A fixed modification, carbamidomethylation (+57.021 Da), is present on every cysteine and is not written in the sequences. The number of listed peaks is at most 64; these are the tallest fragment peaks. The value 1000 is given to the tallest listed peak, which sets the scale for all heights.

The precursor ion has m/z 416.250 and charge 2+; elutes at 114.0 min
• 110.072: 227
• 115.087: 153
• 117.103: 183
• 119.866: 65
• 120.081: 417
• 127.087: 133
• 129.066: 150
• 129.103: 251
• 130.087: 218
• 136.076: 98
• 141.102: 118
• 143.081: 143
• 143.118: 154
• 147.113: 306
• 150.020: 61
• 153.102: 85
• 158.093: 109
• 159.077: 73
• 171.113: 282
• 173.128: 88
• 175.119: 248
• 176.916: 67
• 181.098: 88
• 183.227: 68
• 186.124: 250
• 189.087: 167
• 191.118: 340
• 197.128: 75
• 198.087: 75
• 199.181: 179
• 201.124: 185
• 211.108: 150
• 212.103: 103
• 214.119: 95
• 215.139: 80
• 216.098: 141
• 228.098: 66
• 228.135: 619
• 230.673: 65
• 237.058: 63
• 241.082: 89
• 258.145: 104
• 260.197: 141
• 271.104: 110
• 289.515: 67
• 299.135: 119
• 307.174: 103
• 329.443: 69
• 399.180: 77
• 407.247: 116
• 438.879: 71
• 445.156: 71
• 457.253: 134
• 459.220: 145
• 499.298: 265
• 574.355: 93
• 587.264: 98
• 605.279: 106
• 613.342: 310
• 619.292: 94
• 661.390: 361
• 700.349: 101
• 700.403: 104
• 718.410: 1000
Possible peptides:
1) LGSTNVLK - 0.95
Modified residues: none | Intensity explained: 31% | Bonds covered: 5 of 7 | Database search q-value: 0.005 | From protein: proteasome endopeptidase complex (Bma-pbs-2, A0A1P6BL19) | Position in protein: 250-257 | Protein's organism: Brugia malayi | Residues whose order the peaks leave open: T4-V6
Matched peaks: y1 at 147.113, y2 at 260.197, y5 at 574.355, y6 at 661.390, y7 at 718.410, b2 at 171.113, b3 at 258.145, y1-H2O at 129.103, y1-NH3 at 130.087, y7-H2O at 700.403, b2-H2O at 153.102, a2 at 143.118, p-H2O(2+) at 407.247

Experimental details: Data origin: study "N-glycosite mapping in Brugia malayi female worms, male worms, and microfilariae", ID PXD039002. The sample derives from Brugia malayi. Sample conditions: material: whole worms; time: adult male; treatment: PNGase F deglycosylation in 18O water; extract: total tryptic peptides (no enrichment). Digested with trypsin. The peptides were measured on Q Exactive.